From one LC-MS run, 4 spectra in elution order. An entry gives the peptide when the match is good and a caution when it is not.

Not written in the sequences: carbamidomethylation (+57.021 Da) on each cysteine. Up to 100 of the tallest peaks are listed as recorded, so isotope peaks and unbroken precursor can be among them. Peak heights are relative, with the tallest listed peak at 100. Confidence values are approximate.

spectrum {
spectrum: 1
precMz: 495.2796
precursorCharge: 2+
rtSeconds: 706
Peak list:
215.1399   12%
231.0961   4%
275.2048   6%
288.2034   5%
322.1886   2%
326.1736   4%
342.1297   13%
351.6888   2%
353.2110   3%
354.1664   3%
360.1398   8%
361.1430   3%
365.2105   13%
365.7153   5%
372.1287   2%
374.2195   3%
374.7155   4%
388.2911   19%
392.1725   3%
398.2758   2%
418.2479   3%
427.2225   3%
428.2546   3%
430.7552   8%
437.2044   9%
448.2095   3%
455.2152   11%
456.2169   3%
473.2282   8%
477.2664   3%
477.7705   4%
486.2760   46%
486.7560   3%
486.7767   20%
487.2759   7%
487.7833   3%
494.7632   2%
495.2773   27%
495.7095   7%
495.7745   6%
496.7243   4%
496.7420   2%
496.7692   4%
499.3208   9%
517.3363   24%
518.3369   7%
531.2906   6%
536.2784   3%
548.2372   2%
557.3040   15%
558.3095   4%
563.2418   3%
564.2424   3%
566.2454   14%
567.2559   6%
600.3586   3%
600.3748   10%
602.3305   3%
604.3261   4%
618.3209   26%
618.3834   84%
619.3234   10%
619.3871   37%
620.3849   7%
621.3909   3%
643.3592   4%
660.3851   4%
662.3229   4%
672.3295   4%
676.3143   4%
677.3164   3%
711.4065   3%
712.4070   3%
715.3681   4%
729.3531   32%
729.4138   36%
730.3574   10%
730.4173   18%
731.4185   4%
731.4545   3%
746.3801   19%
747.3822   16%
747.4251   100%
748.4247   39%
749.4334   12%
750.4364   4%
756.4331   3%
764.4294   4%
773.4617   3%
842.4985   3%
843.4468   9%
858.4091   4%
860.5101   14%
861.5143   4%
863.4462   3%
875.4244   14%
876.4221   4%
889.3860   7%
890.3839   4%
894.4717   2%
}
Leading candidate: ELETELKK
Match probability: 98%
Intensity explained: 65%
Order not shown by the fragments: none
Fragment assignments: 275.2048 y2, 388.2911 y3, 517.3363 y4, 618.3834 y5, 747.4251 y6, 374.2195 y6(2+), 860.5101 y7, 430.7552 y7(2+), 473.2282 b4, 843.4468 b7, 499.3208 y4-H2O, 600.3748 y5-H2O, 729.4138 y6-H2O, 365.2105 y6-H2O(2+), 842.4985 y7-H2O, 354.1664 b3-H2O, 455.2152 b4-H2O, 215.1399 a2, 486.2760 p-H2O(2+), 495.2773 p(2+), 231.0961 int ET, 342.1297 int ETE-H2O, 360.1398 int ETE, 361.1430 int ETE 13C, 365.7153 y6-H2O(2+) 13C, 456.2169 b4-H2O 13C, 486.7767 p-H2O(2+) 13C, 487.2759 p-H2O(2+) 13C2, 495.7745 p(2+) 13C, 518.3369 y4 13C, 619.3871 y5 13C, 620.3849 y5 13C2, 621.3909 y5 13C3, 730.4173 y6-H2O 13C, 731.4185 y6-H2O 13C2, 748.4247 y6 13C, 749.4334 y6 13C2, 750.4364 y6 13C3, 861.5143 y7 13C

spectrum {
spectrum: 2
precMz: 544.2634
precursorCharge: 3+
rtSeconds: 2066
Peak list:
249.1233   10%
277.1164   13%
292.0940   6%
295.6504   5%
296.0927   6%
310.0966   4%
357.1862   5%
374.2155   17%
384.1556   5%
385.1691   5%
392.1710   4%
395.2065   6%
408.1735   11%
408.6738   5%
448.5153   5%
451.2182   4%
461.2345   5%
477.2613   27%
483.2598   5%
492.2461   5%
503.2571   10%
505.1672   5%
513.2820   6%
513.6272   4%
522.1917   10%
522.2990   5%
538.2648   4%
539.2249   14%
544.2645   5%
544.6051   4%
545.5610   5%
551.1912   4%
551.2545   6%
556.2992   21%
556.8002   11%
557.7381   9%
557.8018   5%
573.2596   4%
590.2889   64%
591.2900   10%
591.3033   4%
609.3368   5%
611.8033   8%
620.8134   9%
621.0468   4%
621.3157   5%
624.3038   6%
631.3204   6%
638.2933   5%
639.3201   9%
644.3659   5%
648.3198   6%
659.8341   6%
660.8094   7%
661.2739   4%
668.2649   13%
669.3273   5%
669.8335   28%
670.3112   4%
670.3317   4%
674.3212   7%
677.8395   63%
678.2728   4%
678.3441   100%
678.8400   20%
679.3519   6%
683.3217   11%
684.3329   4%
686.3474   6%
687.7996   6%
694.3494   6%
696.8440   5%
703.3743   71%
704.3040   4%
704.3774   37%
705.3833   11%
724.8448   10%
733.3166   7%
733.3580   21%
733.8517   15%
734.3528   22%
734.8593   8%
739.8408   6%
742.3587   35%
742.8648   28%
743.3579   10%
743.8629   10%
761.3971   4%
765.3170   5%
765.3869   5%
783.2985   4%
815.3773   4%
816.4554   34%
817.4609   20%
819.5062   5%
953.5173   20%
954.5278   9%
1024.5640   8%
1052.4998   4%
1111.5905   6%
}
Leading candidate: FENESAHVISDVQR
Match probability: 75%
Could also be: FENESAHIVSDVQR - 15%
The order of two neighbouring residues is in doubt.
Fragment assignments, taking the likeliest candidate: 816.4554 y7, 953.5173 y8, 477.2613 y8(2+), 1024.5640 y9, 1111.5905 y10, 556.2992 y10(2+), 620.8134 y11(2+), 677.8395 y12(2+), 742.3587 y13(2+), 277.1164 b2, 678.2728 b6, 408.1735 b7(2+), 611.8033 y11-H2O(2+), 669.3273 y12-NH3(2+), 733.3580 y13-H2O(2+), 249.1233 a2, 538.2648 p-H2O(3+), 544.2645 p(3+), 395.2065 int SAHV, 408.6738 b7(2+) 13C, 556.8002 y10(2+) 13C, 621.3157 y11(2+) 13C, 678.3441 y12(2+) 13C, 678.8400 y12(2+) 13C2, 742.8648 y13(2+) 13C, 817.4609 y7 13C, 954.5278 y8 13C

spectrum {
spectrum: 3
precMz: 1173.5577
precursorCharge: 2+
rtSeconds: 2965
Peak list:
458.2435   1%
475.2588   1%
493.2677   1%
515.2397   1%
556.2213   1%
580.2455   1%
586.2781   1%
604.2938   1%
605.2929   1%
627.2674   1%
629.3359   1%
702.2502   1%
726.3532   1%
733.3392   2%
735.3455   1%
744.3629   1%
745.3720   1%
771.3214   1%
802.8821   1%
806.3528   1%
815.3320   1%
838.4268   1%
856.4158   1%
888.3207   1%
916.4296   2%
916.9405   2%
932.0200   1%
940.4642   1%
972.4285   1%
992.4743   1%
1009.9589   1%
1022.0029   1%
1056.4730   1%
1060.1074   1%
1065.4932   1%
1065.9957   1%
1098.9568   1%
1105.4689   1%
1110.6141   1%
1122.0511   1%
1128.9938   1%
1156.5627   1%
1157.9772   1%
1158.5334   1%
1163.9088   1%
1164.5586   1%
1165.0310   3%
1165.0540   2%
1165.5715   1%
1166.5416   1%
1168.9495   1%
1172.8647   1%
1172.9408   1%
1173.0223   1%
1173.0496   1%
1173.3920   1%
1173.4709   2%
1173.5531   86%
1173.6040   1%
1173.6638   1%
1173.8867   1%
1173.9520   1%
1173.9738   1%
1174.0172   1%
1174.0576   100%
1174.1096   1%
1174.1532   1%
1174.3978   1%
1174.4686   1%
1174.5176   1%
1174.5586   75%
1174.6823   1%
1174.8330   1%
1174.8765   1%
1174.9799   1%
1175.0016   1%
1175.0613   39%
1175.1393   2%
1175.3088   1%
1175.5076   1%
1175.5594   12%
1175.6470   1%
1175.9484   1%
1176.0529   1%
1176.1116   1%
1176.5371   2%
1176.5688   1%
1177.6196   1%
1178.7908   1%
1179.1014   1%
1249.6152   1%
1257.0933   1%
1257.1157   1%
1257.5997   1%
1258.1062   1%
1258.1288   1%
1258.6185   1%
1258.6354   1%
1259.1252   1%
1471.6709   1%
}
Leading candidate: no confident match

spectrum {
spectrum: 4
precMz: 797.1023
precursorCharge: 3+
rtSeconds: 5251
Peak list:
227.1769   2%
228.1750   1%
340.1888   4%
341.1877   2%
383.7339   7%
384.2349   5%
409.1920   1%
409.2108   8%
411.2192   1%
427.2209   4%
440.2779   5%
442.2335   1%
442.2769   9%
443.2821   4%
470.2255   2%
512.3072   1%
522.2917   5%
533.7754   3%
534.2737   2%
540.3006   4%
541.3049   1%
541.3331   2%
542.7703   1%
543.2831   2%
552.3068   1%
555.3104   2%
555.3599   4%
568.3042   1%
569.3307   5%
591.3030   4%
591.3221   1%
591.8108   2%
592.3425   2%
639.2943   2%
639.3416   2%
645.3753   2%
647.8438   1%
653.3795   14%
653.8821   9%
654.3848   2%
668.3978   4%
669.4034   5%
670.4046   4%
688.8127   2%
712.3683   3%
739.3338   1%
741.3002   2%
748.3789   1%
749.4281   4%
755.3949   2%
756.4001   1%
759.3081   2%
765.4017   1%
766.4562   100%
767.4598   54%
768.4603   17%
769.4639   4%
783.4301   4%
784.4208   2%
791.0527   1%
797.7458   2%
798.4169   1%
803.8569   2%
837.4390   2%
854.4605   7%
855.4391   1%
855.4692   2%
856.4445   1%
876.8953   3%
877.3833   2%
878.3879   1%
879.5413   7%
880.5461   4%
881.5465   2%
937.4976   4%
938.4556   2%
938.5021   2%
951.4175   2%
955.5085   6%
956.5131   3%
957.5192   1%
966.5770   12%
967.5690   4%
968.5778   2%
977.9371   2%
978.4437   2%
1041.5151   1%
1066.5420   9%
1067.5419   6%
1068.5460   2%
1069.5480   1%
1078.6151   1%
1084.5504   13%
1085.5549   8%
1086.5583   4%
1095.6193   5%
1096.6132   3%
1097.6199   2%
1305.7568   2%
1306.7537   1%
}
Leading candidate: none found

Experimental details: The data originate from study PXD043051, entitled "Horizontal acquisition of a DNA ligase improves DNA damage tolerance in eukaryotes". The sample was obtained from Adineta vaga. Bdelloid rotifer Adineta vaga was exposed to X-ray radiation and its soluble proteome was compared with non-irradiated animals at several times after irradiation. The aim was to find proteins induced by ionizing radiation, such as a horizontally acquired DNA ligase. Sample conditions: material: whole animal soluble protein extract. Protease: trypsin. Instrument used: timsTOF Pro.